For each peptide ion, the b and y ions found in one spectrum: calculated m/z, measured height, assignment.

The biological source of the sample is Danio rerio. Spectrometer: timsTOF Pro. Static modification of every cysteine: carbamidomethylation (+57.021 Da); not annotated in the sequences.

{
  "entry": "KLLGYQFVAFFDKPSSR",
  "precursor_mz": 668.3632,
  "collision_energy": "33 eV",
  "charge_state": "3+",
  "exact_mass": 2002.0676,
  "mz": [446.236, 352.211, 715.379, 418.717, 527.769, 287.669, 412.292, 425.745, 492.251, 574.331, 937.994, 1054.532, 355.270, 689.358, 577.304, 824.910, 510.797, 650.838, 575.355, 345.182, 288.181, 714.867, 836.426, 850.482, 242.186, 796.399, 703.414, 1167.656, 1153.600, 881.452, 475.279, 779.427, 983.495, 1020.588, 949.551, 349.183],
  "relInt": [999, 761, 761, 742, 722, 682, 673, 653, 643, 643, 633, 603, 583, 574, 554, 544, 524, 514, 504, 455, 445, 406, 396, 356, 267, 267, 237, 237, 228, 218, 208, 198, 198, 188, 129, 89],
  "annotation": ["y4", "b6 2+", "b12 2+", "y7 2+", "y9 2+", "y5 2+", "b4", "b7 2+", "y8 2+", "y5", "y16 2+", "y9", "b3", "y6", "y10 2+", "y14 2+", "b9 2+", "y11 2+", "b5", "y6 2+", "b5 2+", "y12 2+", "y7", "b7", "b2", "y13 2+", "b6", "b10", "y10", "y15 2+", "b8 2+", "b13 2+", "y8", "b9", "b8", "y3"]
}

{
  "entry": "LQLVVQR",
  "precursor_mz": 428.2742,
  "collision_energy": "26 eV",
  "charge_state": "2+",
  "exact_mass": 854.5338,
  "mz": [614.398, 501.314, 742.457, 402.246, 303.178, 242.150, 355.234],
  "relInt": [999, 611, 402, 393, 360, 142, 52],
  "annotation": ["y5", "y4", "y6", "y3", "y2", "b2", "b3"]
}

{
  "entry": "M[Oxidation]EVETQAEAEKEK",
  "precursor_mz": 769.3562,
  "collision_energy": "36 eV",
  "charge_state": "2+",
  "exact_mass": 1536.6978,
  "mz": [376.154, 733.373, 606.244, 505.196, 1162.559, 604.330, 1005.419, 404.250, 533.293, 805.340, 1033.516, 932.468, 934.382, 277.085, 804.410, 1261.627],
  "relInt": [999, 773, 759, 679, 666, 626, 440, 400, 306, 280, 240, 146, 146, 133, 133, 133],
  "annotation": ["b3", "y6", "b5", "b4", "y10", "y5", "b9", "y3", "y4", "b7", "y9", "y8", "b8", "b2", "y7", "y11"]
}

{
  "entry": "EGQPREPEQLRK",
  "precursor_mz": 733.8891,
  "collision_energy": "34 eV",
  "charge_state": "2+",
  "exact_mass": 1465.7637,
  "mz": [770.452, 303.214, 899.495, 544.357, 416.298, 923.422],
  "relInt": [999, 672, 653, 403, 230, 173],
  "annotation": ["y6", "y2", "y7", "y4", "y3", "b8"]
}

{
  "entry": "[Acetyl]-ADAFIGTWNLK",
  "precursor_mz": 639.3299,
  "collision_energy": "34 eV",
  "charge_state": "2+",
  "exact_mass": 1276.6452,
  "mz": [300.119, 718.388, 229.082, 374.240, 447.187, 560.319, 831.472, 260.197, 718.341, 661.367, 1164.605, 560.271, 617.293, 978.541, 1049.578],
  "relInt": [999, 282, 150, 130, 123, 107, 81, 80, 50, 46, 35, 31, 25, 21, 20],
  "annotation": ["b3", "y6", "b2", "y3", "b4", "y4", "y7", "y2", "b7", "y5", "y10", "b5", "b6", "y8", "y9"]
}

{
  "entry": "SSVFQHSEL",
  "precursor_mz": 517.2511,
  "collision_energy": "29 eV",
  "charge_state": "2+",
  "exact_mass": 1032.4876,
  "mz": [485.235, 760.362, 613.294, 859.431, 773.358, 686.326, 946.463, 348.177, 902.400],
  "relInt": [999, 412, 338, 293, 224, 209, 159, 109, 109],
  "annotation": ["y4", "y6", "y5", "y7", "b7", "b6", "y8", "y3", "b8"]
}